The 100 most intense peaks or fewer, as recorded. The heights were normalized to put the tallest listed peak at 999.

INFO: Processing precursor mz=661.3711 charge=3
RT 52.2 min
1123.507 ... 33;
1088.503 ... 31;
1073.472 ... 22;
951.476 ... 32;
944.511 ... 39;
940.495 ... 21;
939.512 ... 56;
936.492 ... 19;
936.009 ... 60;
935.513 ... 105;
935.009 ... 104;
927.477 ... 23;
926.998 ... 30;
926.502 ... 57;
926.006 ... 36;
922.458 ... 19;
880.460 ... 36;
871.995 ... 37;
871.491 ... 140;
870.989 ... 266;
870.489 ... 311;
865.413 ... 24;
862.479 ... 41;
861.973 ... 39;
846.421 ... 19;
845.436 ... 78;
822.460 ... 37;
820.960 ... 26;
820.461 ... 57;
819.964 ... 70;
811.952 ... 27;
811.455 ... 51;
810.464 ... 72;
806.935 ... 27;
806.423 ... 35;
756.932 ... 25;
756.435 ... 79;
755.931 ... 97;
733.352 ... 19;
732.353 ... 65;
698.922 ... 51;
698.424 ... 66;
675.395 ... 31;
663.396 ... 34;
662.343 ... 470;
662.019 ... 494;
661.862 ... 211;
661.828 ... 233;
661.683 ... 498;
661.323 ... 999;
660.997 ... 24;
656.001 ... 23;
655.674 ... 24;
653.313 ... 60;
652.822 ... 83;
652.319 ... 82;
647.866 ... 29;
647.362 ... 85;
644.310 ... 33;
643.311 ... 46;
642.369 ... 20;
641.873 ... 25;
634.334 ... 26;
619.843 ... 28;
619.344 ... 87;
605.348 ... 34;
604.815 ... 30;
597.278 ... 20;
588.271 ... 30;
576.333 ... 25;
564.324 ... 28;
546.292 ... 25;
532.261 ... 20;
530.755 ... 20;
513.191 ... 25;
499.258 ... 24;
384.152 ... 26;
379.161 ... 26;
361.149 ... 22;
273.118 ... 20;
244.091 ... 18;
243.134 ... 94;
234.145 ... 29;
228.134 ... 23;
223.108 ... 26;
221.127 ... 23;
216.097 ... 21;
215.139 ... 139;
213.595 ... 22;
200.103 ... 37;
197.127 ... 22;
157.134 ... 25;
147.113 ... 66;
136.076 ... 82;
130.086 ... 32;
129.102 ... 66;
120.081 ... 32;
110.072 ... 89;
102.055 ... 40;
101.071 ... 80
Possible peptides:
- IETQDIQALRFHRNLK	firm, 99%
Mods: none
Chemical formula: C87H144N28O25
Calculated mass: 1981.0857 Da
Error: +2.9 ppm
Intensity explained: 33%
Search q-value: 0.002
Protein match: NAD-dependent malic enzyme, mitochondrial (Me2, Q99KE1)
Protein positions: 58-73
Organism: Mus musculus
Measured neutral mass: 1981.091 Da
Fragment assignments: y14++ at 870.489 | y14++ isotope at 870.989 | y14++ 2nd isotope at 871.491 | a2+ at 215.139 | y15++ isotope at 935.513 | y15++ at 935.009 | y12++ at 755.931 | b2+ at 243.134 | imm H at 110.072 | imm Q at 101.071 | y12++ isotope at 756.435 | y13++ at 819.964 | y1+ at 147.113 | y11++ at 698.424 | y1-H2O+ at 129.102 | y15++ 2nd isotope at 936.009 | y13++ isotope at 820.461 | y15-NH3++ at 926.502 | y11++ isotope at 698.922 | y13-NH3++ at 811.455 | y14-NH3++ isotope at 862.479 | imm E at 102.055 | y14-NH3++ at 861.973 | y14++ 3rd isotope at 871.995 | y15-H2O++ at 926.006 | y1-NH3+ at 130.086 | imm F at 120.081 | y15-NH3++ isotope at 926.998 | y13-NH3++ isotope at 811.952 | y13++ 2nd isotope at 820.960 | y12++ 2nd isotope at 756.932 | y10++ at 641.873 | y10++ isotope at 642.369

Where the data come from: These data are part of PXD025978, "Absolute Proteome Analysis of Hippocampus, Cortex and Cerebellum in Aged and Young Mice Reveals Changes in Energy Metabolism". The sample under study is from Mus musculus. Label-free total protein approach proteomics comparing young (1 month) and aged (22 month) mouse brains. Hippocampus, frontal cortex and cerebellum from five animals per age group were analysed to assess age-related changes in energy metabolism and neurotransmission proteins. Sample conditions: strain: C57BL/10J; extract: SDS lysate, MED FASP LysC and trypsin digest. The proteins underwent trypsin digestion. The instrument in this experiment was Q Exactive HF; ions were fragmented by HCD.